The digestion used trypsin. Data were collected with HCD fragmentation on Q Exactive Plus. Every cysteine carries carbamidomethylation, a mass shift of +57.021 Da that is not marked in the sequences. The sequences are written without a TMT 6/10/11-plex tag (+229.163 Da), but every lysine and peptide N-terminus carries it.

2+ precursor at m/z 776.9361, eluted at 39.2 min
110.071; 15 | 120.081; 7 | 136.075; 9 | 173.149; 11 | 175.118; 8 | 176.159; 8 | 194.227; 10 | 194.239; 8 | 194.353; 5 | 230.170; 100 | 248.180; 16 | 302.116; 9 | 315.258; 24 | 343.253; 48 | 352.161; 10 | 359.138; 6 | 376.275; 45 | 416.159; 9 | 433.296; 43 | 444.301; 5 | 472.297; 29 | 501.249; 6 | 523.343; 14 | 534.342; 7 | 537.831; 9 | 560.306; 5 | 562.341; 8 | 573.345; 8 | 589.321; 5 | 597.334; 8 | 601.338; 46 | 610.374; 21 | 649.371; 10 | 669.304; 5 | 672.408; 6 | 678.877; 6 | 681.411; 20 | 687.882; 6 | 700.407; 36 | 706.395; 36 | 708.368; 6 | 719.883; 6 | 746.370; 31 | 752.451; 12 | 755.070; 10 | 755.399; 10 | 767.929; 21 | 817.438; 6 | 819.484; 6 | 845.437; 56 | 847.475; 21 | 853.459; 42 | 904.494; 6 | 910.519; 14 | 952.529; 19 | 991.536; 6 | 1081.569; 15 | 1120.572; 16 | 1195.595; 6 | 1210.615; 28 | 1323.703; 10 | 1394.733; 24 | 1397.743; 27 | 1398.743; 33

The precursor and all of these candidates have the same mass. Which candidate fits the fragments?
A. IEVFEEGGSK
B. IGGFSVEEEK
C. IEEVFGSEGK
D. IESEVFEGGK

C.

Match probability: 99%
Fragment matches: 230.170 is tag ion | 343.253 is b1 | 601.338 is b3 | 376.275 is y1 | 433.296 is y2 | 853.459 is y6 | 706.395 is y5 | 700.407 is b4 | 472.297 is b2 | 1210.615 is y9 | 315.258 is a1 | 847.475 is b5 | 767.929 is p-H2O++ | 952.529 is y7 | 1120.572 is b8 | 1081.569 is y8 | 649.371 is y4 | 562.341 is y3 | 573.345 is a3 | 120.081 is imm(F) | 904.494 is b6 | 991.536 is b7 | 672.408 is a4 | 819.484 is a5 | 444.301 is a2